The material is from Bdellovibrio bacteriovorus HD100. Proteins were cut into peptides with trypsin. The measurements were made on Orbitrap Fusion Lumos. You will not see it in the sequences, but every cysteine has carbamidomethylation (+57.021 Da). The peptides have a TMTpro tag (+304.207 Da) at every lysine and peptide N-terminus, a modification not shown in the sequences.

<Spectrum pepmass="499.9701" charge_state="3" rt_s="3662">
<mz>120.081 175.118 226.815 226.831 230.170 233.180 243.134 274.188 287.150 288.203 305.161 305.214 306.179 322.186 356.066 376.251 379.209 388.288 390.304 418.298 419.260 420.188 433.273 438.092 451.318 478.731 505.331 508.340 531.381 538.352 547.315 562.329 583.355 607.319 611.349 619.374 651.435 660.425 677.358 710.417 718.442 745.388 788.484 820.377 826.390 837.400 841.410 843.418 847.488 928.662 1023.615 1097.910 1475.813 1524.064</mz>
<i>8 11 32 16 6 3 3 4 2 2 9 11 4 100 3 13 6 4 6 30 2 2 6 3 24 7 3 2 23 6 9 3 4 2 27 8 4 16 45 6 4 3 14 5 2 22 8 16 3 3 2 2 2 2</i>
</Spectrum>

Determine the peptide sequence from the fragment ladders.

A precursor at m/z 499.9701 with charge 3+ means a neutral mass of 1496.888 Da.

Here is the y series, read from the C-terminus and starting from water plus a proton (19.018):
y1 451.318: +432.300 = K(+304.21)
y2 611.349: +160.031 = C(+57.02)
y3 710.417: +99.068 = V
From the last y ion to the intact peptide (MH+): 787.48 = an unresolved gap

b ions in order from the N-terminus, measured from a proton (1.007):
b1 418.298: +417.291 = L/I with the terminal +304.21
b2 531.381: +113.083 = L/I
b3 660.425: +129.044 = E
b4 788.484: +128.059 = Q
Going from the last b ion to the whole peptide (MH+ minus water): 691.40 = an unresolved gap

Calculated mass 1496.888 Da; matched peptide IIEQVCK. The mass differences alone cannot distinguish L from I.

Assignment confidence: 0.99
Ions assigned:
305.214 → tag ion
306.179 → y2++
390.304 → a1
418.298 → b1
451.318 → y1
531.381 → b2
611.349 → y2
660.425 → b3
710.417 → y3
788.484 → b4
Likely co-fragmented peptide: ISNVELSK (3+), giving b2 505.331, y2 538.352, b3 619.374, y3 651.435, b4 718.442, b5 847.488